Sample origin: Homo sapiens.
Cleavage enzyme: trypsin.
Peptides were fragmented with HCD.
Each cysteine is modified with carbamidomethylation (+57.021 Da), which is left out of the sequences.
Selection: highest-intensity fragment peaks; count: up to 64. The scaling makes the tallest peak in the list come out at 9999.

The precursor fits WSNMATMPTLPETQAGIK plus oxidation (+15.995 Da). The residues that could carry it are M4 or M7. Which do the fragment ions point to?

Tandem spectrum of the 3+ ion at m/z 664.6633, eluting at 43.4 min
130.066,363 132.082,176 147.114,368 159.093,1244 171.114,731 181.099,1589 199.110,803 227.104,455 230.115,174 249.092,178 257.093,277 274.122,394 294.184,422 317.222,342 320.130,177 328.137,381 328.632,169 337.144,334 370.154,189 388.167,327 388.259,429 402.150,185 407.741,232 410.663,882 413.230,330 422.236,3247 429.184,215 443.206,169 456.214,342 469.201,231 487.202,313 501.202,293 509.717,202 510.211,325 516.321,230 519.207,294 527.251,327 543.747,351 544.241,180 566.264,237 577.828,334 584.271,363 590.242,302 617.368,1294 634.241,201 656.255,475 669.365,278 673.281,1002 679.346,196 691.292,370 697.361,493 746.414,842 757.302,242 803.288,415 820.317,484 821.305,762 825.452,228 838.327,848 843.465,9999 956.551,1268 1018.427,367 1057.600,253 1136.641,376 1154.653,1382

For b4 at 519.207, b5 at 590.242 and b6 at 691.292, M7 gives a match and placement on M4 gives none. The residue carrying it is M7: WSNMATM(+15.99)PTLPETQAGIK.

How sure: almost certain, 99%
Labelled peaks: {"y8": 843.47, "y8++": 422.24, "internal-PT-H2O": 181.10, "y11": 1154.65, "y6": 617.37, "y9": 956.55, "immonium W": 159.09, "b6-H2O": 673.28, "b7": 838.33, "y7": 746.41, "internal-PT": 199.11, "b7-NH3": 821.31, "internal-GI": 171.11, "b7-H2O": 820.32, "internal-PE": 227.10, "y4": 388.26, "b2": 274.12, "y11-H2O": 1136.64, "b6": 691.29, "y1": 147.11, "b9-H2O": 1018.43, "internal-PETQAG": 584.27, "y3": 317.22, "internal-PETQ": 456.21, "y11++": 577.83, "y8-H2O++": 413.23, "b3": 388.17, "internal-PETQA": 527.25, "b5": 590.24, "b4": 519.21, "b4-H2O": 501.20, "y10": 1057.60, "y5": 516.32, "y8-H2O": 825.45, "b3-H2O": 370.15, "internal-TM(+15.99)": 249.09, "internal-ATM(+15.99)": 320.13, "internal-TQ": 230.12}